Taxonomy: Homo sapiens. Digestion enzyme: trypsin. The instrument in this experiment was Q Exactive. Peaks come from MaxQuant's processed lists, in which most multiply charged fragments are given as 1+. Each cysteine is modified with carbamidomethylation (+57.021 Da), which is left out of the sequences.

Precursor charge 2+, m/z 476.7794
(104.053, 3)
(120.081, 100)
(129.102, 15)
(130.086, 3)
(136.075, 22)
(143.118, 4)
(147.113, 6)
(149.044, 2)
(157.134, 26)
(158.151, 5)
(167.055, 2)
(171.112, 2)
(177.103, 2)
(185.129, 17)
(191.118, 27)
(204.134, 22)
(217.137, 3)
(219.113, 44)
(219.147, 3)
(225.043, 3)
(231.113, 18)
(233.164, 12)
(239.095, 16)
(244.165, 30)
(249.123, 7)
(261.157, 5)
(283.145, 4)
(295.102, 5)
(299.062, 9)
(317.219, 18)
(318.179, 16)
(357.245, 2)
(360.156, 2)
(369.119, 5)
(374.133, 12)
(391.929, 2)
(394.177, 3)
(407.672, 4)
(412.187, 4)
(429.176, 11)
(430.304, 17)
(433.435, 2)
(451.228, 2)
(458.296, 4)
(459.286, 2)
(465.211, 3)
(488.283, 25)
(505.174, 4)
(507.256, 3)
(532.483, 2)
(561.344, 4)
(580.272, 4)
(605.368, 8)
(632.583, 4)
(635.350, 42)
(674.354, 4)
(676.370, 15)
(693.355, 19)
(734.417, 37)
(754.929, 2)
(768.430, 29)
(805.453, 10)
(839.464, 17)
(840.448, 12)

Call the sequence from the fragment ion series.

The precursor at m/z 476.7794 with charge 2+ has a neutral mass of 951.544 Da.

y ions in order from the C-terminus, measured from water plus a proton (19.018):
y1 147.113: +128.095 = K
y2 244.165: +97.052 = P
y3 357.245: +113.080 = L/I
y4 458.296: +101.051 = T
y5 605.368: +147.072 = F
y6 768.430: +163.062 = Y
y7 839.464: +71.034 = A
The whole peptide (MH+) lies 113.09 above the last y ion, matching L/I

Matched to IAYFTLPK, 951.543 Da calc. The mass differences alone cannot distinguish L from I.

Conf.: 0.99
Annotated peaks: 147.113: y1; 244.165: y2; 357.245: y3; 458.296: y4; 605.368: y5; 768.430: y6; 839.464: y7; 185.129: b2; 129.102: y1-H2O; 130.086: y1-NH3; 157.134: a2; 394.177: int. YFT-H2O; 412.187: int. YFT; 120.081: Imm-F; 136.075: Imm-Y